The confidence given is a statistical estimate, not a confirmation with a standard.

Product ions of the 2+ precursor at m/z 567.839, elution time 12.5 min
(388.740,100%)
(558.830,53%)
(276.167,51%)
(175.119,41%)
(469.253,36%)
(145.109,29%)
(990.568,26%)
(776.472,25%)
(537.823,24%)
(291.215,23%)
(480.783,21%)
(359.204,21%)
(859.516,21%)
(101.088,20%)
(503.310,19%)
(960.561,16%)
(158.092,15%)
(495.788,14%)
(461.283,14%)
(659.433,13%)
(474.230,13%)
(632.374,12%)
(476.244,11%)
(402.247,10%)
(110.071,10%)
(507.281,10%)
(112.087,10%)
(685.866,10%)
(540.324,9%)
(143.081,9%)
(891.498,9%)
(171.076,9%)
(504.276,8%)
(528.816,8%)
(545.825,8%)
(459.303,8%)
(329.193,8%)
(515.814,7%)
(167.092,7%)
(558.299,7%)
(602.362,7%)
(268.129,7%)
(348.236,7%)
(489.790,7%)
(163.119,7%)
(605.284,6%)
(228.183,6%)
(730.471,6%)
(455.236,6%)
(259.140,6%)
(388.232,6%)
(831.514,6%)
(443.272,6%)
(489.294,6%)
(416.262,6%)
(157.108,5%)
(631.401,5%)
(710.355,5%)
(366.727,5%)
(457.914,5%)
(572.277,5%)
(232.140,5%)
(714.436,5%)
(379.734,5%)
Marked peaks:
y1 175.12
y4 504.28
y5 776.47
y5++ 388.74
y6 891.50
b2 359.20
b3 631.40
b4++ 366.73
b5 831.51
b5++ 416.26
b6 960.56
b6++ 480.78
y1-H2O 157.11
y1-NH3 158.09
y5-H2O++ 379.73
b4-H2O 714.44
precursor-H2O++ 558.83
internal K[iTRAQ4plex]TVE 602.36
imm(R-NH3) 112.09
tag ion 145.11
Best candidate: [iTRAQ4plex]-VDK[iTRAQ4plex]TVER - high, 99%
Chemical formula: C43[13C]6H87N13[15N]2O15
Theoretical neutral mass: 1133.6648 Da
Intensity explained: 43%
Bond coverage: 6 of 6
Source protein: Immunoglobulin heavy constant gamma 2 (IGHG2, P01859)
Residues: 94-100
Observed mass: 1133.663 Da
Residues whose order the peaks leave open: none

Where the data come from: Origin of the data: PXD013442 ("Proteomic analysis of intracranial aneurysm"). The sample under study is from Homo sapiens. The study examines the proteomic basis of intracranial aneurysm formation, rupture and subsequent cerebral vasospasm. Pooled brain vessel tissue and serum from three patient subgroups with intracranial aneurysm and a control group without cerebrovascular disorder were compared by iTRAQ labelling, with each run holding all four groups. The sample: material: brain vessel tissue; groups in itraq mix: control and three intracranial aneurysm subgroups (pooled). Digestion: trypsin. Spectra from LTQ Orbitrap, fragmentation method HCD.